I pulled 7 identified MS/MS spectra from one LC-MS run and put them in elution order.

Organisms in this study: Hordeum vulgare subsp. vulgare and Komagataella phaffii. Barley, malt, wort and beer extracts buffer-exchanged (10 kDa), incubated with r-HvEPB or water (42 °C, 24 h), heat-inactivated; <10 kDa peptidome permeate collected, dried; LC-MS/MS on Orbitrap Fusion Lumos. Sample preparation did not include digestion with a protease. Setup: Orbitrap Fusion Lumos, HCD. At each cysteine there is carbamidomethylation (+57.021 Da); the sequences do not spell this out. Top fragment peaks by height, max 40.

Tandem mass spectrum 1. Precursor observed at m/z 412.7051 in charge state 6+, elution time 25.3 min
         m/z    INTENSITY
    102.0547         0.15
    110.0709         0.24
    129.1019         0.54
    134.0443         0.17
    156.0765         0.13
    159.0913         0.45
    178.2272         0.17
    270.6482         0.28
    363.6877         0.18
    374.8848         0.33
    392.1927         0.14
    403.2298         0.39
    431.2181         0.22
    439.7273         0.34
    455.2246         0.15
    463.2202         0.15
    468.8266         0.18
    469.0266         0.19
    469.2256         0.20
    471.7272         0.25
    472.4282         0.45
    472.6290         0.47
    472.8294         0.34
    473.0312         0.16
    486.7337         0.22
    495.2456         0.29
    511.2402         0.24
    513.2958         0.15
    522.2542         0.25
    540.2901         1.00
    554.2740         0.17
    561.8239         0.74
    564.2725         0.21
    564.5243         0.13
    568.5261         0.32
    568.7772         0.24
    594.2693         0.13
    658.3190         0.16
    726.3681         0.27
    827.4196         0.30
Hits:
* ISGERNKEQEEKTDTWHRVE | 90%
Mods: none
Calculated monoisotopic mass: 2470.1837 Da
Ion assignments:
* 540.2901 = y4
* 159.0913 = imm W
* 403.2298 = y3
* 827.4196 = y6
* 270.6482 = y4^2+
* 726.3681 = y5
* 522.2542 = y8^2+
* 471.7272 = y7^2+
* 110.0709 = imm H
* 363.6877 = y5^2+
* 102.0547 = imm E

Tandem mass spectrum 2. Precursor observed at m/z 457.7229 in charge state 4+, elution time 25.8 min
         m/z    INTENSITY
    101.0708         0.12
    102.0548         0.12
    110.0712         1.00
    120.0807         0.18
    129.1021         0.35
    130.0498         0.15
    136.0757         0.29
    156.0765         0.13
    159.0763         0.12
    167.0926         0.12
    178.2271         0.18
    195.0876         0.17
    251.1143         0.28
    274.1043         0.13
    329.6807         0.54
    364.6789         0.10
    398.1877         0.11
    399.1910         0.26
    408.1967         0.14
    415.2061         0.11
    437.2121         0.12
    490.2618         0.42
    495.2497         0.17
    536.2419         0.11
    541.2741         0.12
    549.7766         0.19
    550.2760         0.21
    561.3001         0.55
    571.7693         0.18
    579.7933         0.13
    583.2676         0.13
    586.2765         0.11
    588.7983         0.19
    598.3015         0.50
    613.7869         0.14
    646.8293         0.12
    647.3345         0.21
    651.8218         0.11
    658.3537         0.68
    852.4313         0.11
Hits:
* [+42.0106]-AHFQGQQHGHPATRVD | 99%
Mods: acetylation on the N-terminus
Calculated monoisotopic mass: 1826.8561 Da
Ion assignments:
* 110.0712 = imm H
* 658.3537 = y6
* 561.3001 = y5
* 329.6807 = y6^2+
* 490.2618 = y4
* 251.1143 = b2
* 550.2760 = y10-H2O^2+
* 120.0807 = imm F
* 495.2497 = y9^2+
* 195.0876 = int HG
* 583.2676 = b5
* 101.0708 = imm Q
* 167.0926 = int HG-CO
* 398.1877 = b3
* 651.8218 = y12^2+
* 852.4313 = y8

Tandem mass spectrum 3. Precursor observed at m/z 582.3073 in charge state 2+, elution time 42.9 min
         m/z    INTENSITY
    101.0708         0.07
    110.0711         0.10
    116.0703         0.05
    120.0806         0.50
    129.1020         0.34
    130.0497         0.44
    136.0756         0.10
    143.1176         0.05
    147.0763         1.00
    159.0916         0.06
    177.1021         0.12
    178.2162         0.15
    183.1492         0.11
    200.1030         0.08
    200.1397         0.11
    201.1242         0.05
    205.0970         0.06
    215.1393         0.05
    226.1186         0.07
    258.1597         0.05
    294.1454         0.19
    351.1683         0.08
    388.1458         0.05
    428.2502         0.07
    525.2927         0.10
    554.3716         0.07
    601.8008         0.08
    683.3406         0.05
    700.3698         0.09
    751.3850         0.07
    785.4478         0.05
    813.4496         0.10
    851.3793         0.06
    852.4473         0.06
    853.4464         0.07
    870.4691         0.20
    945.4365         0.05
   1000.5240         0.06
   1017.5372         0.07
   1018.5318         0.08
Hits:
* AKIDTNGIGFQ | 98%
Mods: none
Calculated monoisotopic mass: 1162.5982 Da
Ion assignments:
* 147.0763 = y1
* 120.0806 = imm F
* 130.0497 = y1-NH3
* 870.4691 = b9
* 294.1454 = y2
* 177.1021 = int GF-CO
* 200.1397 = b2
* 813.4496 = b8
* 700.3698 = b7
* 1018.5318 = b10 13C
* 351.1683 = y3
* 853.4464 = b9-NH3
* 1017.5372 = b10
* 101.0708 = imm Q
* 428.2502 = b4
* 851.3793 = y8
* 205.0970 = int GF
* 1000.5240 = b10-NH3
* 852.4473 = b9-H2O
* 683.3406 = b7-NH3
* 785.4478 = a8
* 388.1458 = int DTNG

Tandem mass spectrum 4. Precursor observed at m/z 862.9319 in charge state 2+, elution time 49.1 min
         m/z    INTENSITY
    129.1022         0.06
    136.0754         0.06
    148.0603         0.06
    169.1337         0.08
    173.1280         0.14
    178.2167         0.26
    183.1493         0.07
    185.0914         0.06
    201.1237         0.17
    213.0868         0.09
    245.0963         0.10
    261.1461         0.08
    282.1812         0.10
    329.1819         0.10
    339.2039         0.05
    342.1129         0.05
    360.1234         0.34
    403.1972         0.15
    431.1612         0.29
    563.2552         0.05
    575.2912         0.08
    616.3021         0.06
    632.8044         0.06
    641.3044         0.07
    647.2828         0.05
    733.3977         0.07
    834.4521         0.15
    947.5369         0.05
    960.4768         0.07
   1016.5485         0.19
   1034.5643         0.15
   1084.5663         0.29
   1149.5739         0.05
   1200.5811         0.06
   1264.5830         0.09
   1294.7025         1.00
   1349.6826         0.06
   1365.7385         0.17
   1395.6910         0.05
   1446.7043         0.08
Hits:
* DPM[+15.9949]APLPRSGPEISIE | 90%
Mods: oxidation on M3
Calculated monoisotopic mass: 1723.8451 Da
Ion assignments:
* 1294.7025 = y12
* 360.1234 = b3
* 431.1612 = b4
* 1084.5663 = y10
* 201.1237 = int IS
* 1365.7385 = y13
* 173.1280 = int IS-CO
* 245.0963 = int PM[+15.9949]
* 282.1812 = int APL
* 213.0868 = b2
* 1446.7043 = b14-H2O
* 261.1461 = y2
* 641.3044 = b6
* 148.0603 = y1
* 632.8044 = b12^2+
* 185.0914 = a2
* 342.1129 = b3-H2O

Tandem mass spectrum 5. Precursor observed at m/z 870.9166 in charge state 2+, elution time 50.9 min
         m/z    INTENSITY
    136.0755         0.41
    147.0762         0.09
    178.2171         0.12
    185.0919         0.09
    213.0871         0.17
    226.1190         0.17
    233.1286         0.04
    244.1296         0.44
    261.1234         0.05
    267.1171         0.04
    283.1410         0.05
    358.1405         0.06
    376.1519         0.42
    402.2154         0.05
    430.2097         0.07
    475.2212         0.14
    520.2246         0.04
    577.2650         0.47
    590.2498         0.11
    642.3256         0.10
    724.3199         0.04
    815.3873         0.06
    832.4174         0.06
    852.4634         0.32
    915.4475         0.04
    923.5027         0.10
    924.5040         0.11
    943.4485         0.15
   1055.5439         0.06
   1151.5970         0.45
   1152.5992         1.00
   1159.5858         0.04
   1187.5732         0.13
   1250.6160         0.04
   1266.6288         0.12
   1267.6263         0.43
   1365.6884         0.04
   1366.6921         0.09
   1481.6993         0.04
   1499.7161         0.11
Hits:
* DPYVDPMAPLPRSGPE | 90%
Mods: none
Calculated monoisotopic mass: 1739.8189 Da
Ion assignments:
* 1151.5970 = y11
* 376.1519 = b3
* 136.0755 = imm Y
* 852.4634 = y8
* 213.0871 = b2
* 475.2212 = b4
* 1266.6288 = y12
* 590.2498 = b5
* 924.5040 = y9 13C
* 642.3256 = y6
* 923.5027 = y9
* 185.0919 = a2
* 358.1405 = b3-H2O
* 1365.6884 = y13

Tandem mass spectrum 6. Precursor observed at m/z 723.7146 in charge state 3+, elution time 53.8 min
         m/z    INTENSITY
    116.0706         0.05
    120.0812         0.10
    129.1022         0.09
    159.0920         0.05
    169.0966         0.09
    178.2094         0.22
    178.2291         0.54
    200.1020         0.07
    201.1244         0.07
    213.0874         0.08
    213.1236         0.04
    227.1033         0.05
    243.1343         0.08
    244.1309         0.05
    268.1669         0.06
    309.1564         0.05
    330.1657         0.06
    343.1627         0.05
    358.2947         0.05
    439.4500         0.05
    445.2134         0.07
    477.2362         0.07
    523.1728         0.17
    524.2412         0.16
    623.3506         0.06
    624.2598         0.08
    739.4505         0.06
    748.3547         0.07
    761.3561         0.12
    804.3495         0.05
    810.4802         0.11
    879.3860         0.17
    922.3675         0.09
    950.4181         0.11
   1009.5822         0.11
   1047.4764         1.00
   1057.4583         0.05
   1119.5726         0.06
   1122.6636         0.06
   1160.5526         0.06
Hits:
* VAKAQQLAAQLPAMCRLEGGG | 90%
Mods: only the fixed ones
Calculated monoisotopic mass: 2168.1194 Da
Ion assignments:
* 1047.4764 = y10
* 879.3860 = y8
* 524.2412 = y10^2+
* 810.4802 = b8
* 950.4181 = y9
* 1009.5822 = b10
* 169.0966 = int PA
* 243.1343 = int LE
* 748.3547 = y7
* 200.1020 = int AQ
* 1122.6636 = b11
* 739.4505 = b7
* 1160.5526 = y11

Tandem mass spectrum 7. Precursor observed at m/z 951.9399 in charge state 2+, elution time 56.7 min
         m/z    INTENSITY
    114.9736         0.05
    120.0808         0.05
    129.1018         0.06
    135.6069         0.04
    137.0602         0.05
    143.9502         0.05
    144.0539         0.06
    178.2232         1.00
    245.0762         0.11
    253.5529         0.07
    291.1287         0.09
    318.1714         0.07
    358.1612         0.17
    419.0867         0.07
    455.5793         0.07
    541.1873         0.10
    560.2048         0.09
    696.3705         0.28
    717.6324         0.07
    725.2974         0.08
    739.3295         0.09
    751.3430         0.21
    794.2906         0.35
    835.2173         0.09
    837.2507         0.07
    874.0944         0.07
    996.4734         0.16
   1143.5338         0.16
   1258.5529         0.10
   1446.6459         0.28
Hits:
* EDLVSTDFQGDSRSSIF | 90%
Mods: none
Calculated monoisotopic mass: 1901.8643 Da
Source protein: Glyceraldehyde-3-phosphate dehydrogenase (LOC123406314, F2D6I8)
Ion assignments:
* 1446.6459 = y13
* 696.3705 = y6
* 358.1612 = b3
* 1143.5338 = y10
* 996.4734 = y9
* 245.0762 = b2
* 1258.5529 = y11
* 120.0808 = imm F